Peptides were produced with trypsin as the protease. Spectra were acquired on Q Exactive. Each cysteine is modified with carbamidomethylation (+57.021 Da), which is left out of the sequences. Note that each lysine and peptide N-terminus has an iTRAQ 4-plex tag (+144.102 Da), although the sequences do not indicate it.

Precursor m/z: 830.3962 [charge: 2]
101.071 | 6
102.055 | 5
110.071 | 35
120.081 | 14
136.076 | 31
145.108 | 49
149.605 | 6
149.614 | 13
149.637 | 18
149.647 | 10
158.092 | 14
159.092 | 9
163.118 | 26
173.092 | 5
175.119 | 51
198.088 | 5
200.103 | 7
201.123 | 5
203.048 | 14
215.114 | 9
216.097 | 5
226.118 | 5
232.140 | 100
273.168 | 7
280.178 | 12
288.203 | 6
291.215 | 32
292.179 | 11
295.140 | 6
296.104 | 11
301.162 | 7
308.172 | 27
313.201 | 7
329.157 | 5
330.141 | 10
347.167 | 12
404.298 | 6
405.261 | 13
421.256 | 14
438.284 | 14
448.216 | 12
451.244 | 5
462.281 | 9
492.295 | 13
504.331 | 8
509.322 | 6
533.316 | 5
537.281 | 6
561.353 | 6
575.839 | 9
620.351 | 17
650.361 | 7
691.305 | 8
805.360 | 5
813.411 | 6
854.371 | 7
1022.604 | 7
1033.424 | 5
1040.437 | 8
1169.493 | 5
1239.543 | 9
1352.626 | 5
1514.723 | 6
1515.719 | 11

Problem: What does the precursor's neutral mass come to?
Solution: In daltons, 1658.778, from (m/z − 1.00728) × 2.

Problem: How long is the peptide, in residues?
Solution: Residues: 12.

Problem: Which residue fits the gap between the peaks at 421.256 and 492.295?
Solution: Gap: 71.039 | Match: alanine (A) | Residue mass: 71.037

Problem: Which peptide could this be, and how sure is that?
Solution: YLAQWYNETN(+0.98)GR (prob. 0.99)

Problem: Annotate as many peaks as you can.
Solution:
mz,ion
101.071,imm Q
102.055,imm E
136.076,imm Y
145.108,whole tag
158.092,y(1)-NH3+
159.092,imm W
175.119,y(1)+
200.103,int. AQ
215.114,y(2)-NH3+
232.140,y(2)+
280.178,a(1)+
308.172,b(1)+
329.157,y(3)-H2O+
330.141,y(3)-NH3+
347.167,y(3)+
421.256,b(2)+
448.216,y(4)+
492.295,b(3)+
620.351,b(4)+
691.305,y(6)+
854.371,y(7)+
1040.437,y(8)+
1239.543,y(10)+
1352.626,y(11)+

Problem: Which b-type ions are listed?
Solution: b1, b2, b3 and b4.

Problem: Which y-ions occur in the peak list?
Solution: y1, y2, y3, y4, y6, y7, y8, y10 and y11.

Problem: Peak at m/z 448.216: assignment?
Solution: The annotation at m/z 448.216 is y(4)+, which stands for the last 4 residues (TNGR), charge 1+.

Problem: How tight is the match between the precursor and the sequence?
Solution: The calculated m/z comes out at 830.3978, for an error of -1.9 ppm.